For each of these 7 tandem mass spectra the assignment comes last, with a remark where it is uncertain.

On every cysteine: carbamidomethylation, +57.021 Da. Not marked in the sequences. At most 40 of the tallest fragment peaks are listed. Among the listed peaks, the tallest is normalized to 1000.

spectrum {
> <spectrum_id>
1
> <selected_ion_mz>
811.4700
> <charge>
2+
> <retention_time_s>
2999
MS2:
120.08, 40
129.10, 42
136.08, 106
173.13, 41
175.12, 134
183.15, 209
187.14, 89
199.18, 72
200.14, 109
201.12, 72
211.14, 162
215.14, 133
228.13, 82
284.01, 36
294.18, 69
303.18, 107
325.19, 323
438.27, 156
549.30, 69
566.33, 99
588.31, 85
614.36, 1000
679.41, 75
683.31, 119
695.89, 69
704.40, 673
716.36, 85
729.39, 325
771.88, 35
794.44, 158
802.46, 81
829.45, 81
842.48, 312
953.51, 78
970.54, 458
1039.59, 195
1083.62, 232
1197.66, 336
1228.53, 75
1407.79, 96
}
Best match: LTPLNLQIDPTIQR, probability 99%
Modified residues: none
Bonds covered: 9 of 13
Taxon: Homo sapiens
Fragment assignments: 175.12 is y1+; 183.15 is internal-PL-CO; 187.14 is a2+; 200.14 is internal-LN-CO; 211.14 is internal-PL; 215.14 is b2+; 228.13 is internal-LN; 294.18 is b3-H2O+; 303.18 is y2+; 325.19 is internal-PLN; 438.27 is internal-PLNL; 566.33 is internal-PLNLQ; 614.36 is y5+; 695.89 is y12-NH3++; 704.40 is y12++; 729.39 is y6+; 802.46 is prec-H2O++; 842.48 is y7+; 953.51 is y8-NH3+; 970.54 is y8+; 1083.62 is y9+; 1197.66 is y10+; 1407.79 is y12+

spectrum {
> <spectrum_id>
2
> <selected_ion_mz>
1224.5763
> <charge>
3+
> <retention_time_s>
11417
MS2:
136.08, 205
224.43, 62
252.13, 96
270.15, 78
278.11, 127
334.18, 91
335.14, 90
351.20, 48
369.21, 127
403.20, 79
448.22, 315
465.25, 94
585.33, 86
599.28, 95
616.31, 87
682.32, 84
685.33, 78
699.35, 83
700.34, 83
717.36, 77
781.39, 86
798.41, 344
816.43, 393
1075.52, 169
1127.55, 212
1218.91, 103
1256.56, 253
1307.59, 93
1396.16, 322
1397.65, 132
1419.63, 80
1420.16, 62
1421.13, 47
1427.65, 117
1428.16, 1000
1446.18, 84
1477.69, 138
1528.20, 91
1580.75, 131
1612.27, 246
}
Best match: IGYNPATVPFVPISGWHGDNMLEPSPNM[Oxidation]PWFKG, probability 80% or IGYNPATVPFVPISGWHGDNM[Oxidation]LEPSPNMPWFKG, probability 5%
Taxon: Homo sapiens
Fragment assignments (top candidate): 136.08 is Imm-Y; 252.13 is internal-PAT-H2O; 270.15 is internal-PAT; 334.18 is b3+; 335.14 is internal-GYN; 351.20 is y3+; 369.21 is internal-PATV; 448.22 is b4+; 599.28 is b6-NH3+; 616.31 is b6+; 699.35 is b7-H2O+; 700.34 is b7-NH3+; 717.36 is b7+; 798.41 is b8-H2O+; 816.43 is b8+; 1127.55 is b21++; 1218.91 is prec-NH3+++; 1420.16 is y25-NH3++

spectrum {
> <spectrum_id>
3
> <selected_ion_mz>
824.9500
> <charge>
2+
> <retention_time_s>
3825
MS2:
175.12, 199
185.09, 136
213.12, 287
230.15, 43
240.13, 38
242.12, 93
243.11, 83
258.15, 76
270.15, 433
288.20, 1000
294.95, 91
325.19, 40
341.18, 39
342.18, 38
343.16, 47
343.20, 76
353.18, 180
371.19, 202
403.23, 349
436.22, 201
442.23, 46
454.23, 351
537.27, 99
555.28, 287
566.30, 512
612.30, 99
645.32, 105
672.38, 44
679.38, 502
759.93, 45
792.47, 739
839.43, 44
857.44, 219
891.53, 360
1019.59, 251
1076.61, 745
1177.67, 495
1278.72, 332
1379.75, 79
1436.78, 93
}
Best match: [Acetyl]-AVGTTTGQVLLYDLR, probability 90%
Modified residues: acetylation on the N-terminus
Bonds covered: 13 of 14
Taxon: Homo sapiens
Fragment assignments: 175.12 is y1+; 213.12 is b2+; 240.13 is internal-VGT-H2O; 258.15 is internal-VGT; 270.15 is b3+; 288.20 is y2+; 343.20 is a4+; 353.18 is b4-H2O+; 371.19 is b4+; 403.23 is y3+; 454.23 is b5-H2O+; 555.28 is b6-H2O+; 566.30 is y4+; 612.30 is b7-H2O+; 679.38 is y5+; 792.47 is y6+; 839.43 is b9-H2O+; 857.44 is b9+; 891.53 is y7+; 1019.59 is y8+; 1076.61 is y9+; 1177.67 is y10+; 1278.72 is y11+; 1436.78 is y13+

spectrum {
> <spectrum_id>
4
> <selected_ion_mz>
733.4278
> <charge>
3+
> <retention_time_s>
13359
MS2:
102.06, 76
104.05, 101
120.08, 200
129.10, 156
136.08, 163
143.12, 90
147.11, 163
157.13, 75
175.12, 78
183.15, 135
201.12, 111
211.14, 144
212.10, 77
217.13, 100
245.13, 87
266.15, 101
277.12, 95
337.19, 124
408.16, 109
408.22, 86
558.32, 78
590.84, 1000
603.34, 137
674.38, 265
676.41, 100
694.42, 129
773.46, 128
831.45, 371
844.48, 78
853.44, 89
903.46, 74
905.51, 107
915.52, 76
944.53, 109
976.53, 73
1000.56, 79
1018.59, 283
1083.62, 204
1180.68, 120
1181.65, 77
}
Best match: PLLTPATPGGLPPAAAVAAAAATAK, probability 90%
Modified residues: none
Bonds covered: 11 of 24
Taxon: Homo sapiens
Fragment assignments: 129.10 is y1-H2O+; 147.11 is y1+; 183.15 is a2+; 201.12 is y2-NH3+; 211.14 is b2+; 212.10 is internal-PGG; 266.15 is internal-PPA; 337.19 is internal-PPAA; 408.22 is internal-PPAAA; 590.84 is y14++; 603.34 is y7+; 674.38 is y8+; 676.41 is b7-H2O+; 694.42 is b7+; 773.46 is y9+; 844.48 is y10+; 905.51 is b10+; 915.52 is y11+; 1018.59 is b11+; 1083.62 is y13+; 1180.68 is y14+

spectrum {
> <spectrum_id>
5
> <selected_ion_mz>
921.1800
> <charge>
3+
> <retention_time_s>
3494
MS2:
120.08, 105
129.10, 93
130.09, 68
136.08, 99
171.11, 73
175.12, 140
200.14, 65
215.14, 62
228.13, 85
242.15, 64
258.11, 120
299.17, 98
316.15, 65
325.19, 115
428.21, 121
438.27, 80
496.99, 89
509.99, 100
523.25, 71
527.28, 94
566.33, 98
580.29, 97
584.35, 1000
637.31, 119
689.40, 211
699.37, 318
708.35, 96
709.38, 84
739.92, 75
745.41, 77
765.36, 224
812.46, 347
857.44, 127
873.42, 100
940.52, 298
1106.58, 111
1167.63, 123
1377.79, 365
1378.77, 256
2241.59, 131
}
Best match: GIQEVTVNQSLLTPLNLQIDPAIQR as its M+1 isotope, probability 85%
Modified residues: none
Bonds covered: 12 of 24
Fragment assignments: 171.11 is b2+; 175.12 is y1+; 200.14 is internal-LN-CO; 215.14 is internal-LT; 228.13 is internal-LN; 242.15 is internal-IQ; 258.11 is internal-QE; 299.17 is b3+; 325.19 is internal-PLN; 428.21 is b4+; 438.27 is internal-PLNL; 527.28 is b5+; 566.33 is internal-PLNLQ; 584.35 is y5+; 689.40 is y12++; 699.37 is y6+; 709.38 is b7-H2O+; 739.92 is y13++; 812.46 is y7+; 940.52 is y8+; 1167.63 is y10+; 1377.79 is y12+

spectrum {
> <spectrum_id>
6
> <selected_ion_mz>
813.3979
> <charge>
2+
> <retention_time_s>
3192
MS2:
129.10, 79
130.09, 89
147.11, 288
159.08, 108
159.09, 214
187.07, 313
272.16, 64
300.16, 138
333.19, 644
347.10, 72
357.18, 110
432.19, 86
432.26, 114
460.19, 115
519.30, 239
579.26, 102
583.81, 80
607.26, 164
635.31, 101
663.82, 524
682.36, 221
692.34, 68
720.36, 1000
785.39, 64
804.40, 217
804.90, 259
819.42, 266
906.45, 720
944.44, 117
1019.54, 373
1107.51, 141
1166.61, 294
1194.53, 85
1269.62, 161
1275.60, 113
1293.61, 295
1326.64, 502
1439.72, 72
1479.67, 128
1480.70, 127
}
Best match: EIGCFLSHYSVWK, probability 55% or EGICFLSHYSVWK, probability 45%
Fragment assignments (top candidate): 129.10 is y1-H2O+; 130.09 is y1-NH3+; 147.11 is y1+; 159.09 is Imm-W; 272.16 is a3+; 300.16 is b3+; 333.19 is y2+; 432.19 is a4+; 432.26 is y3+; 460.19 is b4+; 519.30 is y4+; 579.26 is a5+; 583.81 is y9++; 607.26 is b5+; 663.82 is y10++; 682.36 is y5+; 804.40 is prec-H2O++; 804.90 is prec-H2O++ M+1; 819.42 is y6+; 906.45 is y7+; 944.44 is b8+; 1019.54 is y8+; 1107.51 is b9+; 1166.61 is y9+; 1194.53 is b10+; 1275.60 is b11-H2O+; 1293.61 is b11+; 1326.64 is y10+; 1479.67 is b12+

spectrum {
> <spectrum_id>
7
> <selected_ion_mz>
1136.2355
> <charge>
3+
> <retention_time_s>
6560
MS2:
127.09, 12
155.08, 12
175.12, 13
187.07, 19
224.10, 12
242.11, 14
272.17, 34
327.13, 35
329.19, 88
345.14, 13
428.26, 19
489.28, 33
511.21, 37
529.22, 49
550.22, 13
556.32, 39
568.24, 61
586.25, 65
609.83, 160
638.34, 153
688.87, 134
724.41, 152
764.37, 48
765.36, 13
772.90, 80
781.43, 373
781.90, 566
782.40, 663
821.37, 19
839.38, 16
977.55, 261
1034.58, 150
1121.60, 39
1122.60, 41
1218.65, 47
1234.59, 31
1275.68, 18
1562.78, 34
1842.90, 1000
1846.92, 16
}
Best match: GAAGAPGPHGPVGPAGKHGN[Deamidated]RGETGPSGPVGPAGAVGPR, probability 55% or GAAGAPGPHGPVGPAGKHGNRGETGPSGPVGPAGAVGPR as its M+1 isotope, probability 30%
Taxon: Homo sapiens
Fragment assignments (top candidate): 127.09 is internal-PG-CO; 155.08 is internal-PG; 175.12 is y1+; 187.07 is internal-GE; 224.10 is internal-GPS-H2O; 242.11 is internal-GPS; 272.17 is y2+; 329.19 is y3+; 345.14 is internal-GETG; 428.26 is y4+; 489.28 is y11++; 556.32 is y6+; 609.83 is y14++; 638.34 is y15++; 688.87 is y16++; 724.41 is y8+; 772.90 is y18-H2O++; 781.43 is y9+; 781.90 is y18++; 782.40 is y18++ M+1; 977.55 is y11+; 1034.58 is y12+; 1121.60 is y13+; 1122.60 is y13+ M+1; 1218.65 is y14+; 1275.68 is y15+; 1562.78 is y18+

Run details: Organism(s): Homo sapiens. The data were collected using HCD fragmentation.